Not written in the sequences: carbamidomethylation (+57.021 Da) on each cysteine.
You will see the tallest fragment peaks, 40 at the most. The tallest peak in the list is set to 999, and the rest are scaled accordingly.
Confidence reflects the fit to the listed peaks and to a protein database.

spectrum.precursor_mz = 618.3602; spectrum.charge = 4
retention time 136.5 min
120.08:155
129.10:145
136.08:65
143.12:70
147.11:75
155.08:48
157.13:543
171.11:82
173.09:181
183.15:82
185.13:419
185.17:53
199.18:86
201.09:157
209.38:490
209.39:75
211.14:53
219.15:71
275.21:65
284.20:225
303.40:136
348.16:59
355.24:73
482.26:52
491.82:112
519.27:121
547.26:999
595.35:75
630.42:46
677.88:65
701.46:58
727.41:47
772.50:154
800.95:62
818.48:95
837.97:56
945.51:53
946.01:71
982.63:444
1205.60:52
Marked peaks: none made
Potential peptides: unknown
Neutral mass: 2469.412 Da

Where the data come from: Taxonomy: Drosophila melanogaster. Proteins were cut into peptides with trypsin. Fragmented using HCD.